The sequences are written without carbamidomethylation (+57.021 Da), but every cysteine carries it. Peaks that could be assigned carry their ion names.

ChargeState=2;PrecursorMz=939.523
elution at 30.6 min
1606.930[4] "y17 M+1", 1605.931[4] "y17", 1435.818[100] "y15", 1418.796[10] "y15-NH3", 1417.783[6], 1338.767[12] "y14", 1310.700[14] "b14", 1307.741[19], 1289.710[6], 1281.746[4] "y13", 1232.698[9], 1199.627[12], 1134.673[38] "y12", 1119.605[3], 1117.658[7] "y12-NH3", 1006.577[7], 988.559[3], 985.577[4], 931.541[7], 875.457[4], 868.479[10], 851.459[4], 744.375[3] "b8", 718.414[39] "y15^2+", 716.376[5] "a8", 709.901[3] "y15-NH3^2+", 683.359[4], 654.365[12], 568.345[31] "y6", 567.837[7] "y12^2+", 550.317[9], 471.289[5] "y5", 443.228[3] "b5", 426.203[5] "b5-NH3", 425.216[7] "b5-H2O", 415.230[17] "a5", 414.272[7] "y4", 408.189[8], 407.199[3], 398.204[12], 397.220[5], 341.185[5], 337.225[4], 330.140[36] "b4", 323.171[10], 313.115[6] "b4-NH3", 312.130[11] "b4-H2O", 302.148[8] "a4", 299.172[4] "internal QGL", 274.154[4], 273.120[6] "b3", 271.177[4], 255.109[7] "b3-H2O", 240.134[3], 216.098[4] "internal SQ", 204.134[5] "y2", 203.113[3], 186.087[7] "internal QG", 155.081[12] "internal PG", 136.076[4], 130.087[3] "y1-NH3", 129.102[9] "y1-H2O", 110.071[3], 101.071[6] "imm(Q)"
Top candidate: GSQGLPGFPGARGKPGPLGK
Conf.: 0.99
PTMs: none
Formula: C84H136N26O23
Calculated mass: 1877.0272 Da
Bonds covered: 10 of 19
Observed mass: 1877.031 Da
Residues whose order the peaks leave open: G1-Q3, P9-K14, P17-L18, G19-K20

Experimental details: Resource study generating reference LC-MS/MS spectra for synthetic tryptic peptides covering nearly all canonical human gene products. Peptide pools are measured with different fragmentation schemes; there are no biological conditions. Conditions of this sample: run type: standard. Fragmented by HCD. The peptides are synthetic standards.